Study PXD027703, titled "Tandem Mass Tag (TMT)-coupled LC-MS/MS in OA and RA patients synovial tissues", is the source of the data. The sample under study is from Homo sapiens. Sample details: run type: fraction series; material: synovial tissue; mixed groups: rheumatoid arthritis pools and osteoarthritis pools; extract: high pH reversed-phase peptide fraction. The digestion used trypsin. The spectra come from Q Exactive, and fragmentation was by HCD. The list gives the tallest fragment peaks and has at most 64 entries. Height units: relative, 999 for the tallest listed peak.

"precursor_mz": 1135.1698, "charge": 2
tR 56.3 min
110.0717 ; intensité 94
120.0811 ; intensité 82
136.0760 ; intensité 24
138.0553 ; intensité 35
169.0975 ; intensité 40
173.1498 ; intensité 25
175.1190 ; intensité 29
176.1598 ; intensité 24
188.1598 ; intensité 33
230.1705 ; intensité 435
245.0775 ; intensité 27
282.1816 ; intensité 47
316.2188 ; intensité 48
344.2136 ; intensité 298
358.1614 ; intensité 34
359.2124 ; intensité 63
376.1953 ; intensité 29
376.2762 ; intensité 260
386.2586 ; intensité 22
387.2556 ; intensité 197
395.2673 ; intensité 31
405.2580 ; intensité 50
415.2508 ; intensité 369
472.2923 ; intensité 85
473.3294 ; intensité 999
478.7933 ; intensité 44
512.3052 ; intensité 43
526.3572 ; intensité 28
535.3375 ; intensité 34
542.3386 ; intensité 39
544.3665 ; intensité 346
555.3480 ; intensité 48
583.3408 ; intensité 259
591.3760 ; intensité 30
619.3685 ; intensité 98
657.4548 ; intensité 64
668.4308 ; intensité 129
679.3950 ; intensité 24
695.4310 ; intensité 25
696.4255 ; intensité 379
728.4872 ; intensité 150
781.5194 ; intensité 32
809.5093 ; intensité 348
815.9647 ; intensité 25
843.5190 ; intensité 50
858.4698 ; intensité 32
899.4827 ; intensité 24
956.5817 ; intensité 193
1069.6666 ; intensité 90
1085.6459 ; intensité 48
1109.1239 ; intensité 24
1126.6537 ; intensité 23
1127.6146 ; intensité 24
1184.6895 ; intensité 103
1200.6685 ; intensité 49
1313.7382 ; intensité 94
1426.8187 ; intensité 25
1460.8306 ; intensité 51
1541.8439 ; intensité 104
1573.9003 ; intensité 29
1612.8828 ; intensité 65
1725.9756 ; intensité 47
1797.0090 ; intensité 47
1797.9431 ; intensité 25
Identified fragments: 120.0811 [imm. F], 169.0975 [int AP], 230.1705 [cleaved tag], 245.0775 [int DE], 282.1816 [int PAI], 316.2188 [a1], 344.2136 [b1], 358.1614 [int IDE], 376.2762 [y1], 387.2556 [a2], 395.2673 [int PAII], 415.2508 [b2], 473.3294 [y2], 512.3052 [b3], 526.3572 [y3-18], 542.3386 [int PAIIF], 544.3665 [y3], 555.3480 [a4], 583.3408 [b4], 657.4548 [y4], 668.4308 [a5], 679.3950 [b5-17], 696.4255 [b5], 728.4872 [y5], 781.5194 [a6], 809.5093 [b6], 843.5190 [y6], 956.5817 [b7], 1069.6666 [b8], 1085.6459 [y8], 1126.6537 [precursor-17^2+], 1184.6895 [b9], 1200.6685 [y9], 1313.7382 [b10], 1426.8187 [b11], 1460.8306 [y11], 1541.8439 [b12], 1573.9003 [y12], 1612.8828 [b13], 1725.9756 [b14], 1797.0090 [b15]
ID: (+229.16)-NAPAIIFIDELDAIAPK(+229.16)
Confidence: almost certain
Elemental formula: C100[13C]8H175N21[15N]2O29 | Monoisotopic mass: 2268.3135 Da | Matched intensity: 87% | From protein: Transitional endoplasmic reticulum ATPase (VCP, P55072) | Protein's organism: Homo sapiens | Measured neutral mass: 2268.325 Da | Order not shown by the fragments: none